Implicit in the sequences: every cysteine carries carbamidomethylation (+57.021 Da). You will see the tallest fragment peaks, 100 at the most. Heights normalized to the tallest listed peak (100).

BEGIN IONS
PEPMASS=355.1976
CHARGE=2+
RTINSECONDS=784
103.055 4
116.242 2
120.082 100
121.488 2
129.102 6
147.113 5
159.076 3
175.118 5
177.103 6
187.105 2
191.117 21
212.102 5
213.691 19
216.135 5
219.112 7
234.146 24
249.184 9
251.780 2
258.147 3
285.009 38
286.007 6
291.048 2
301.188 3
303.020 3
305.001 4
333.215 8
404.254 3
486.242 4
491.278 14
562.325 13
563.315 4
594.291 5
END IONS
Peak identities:
147.11	y1
234.15	y2
333.22	y3
404.25	y4
491.28	y5
562.33	y6
219.11	b2
129.10	y1-H2O
216.14	y2-H2O
191.12	a2
159.08	int(AS)
258.15	int(SAV)
120.08	imm F
Best hit: FASAVSK - 99%
Molecular formula: C32H52N8O10 | Theoretical neutral mass: 708.3806 Da | Protein: Phosphoserine aminotransferase (serC, P9WQ73) | Residues: 112-118 | Species: Mycobacterium tuberculosis | Measured neutral mass: 708.381 Da | Residues whose order the peaks leave open: none

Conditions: Sample origin: Mycobacterium tuberculosis. Proteogenomic and multi-omics characterisation of Mycobacterium tuberculosis strain RUS_B0, a representative of the Beijing B0/W148 cluster, compared with reference strain H37Rv. Label-free proteomics of cultured cells was combined with genome and RNA-seq data to find expression differences, correct gene start sites and identify new genes; the H37Rv proteome came from a separate dataset. Experimental condition: material: cells; medium: Middlebrook 7H9 with OADC; extract: whole-cell lysate, in-gel trypsin digest. Proteins were digested with trypsin. MS used: Q Exactive.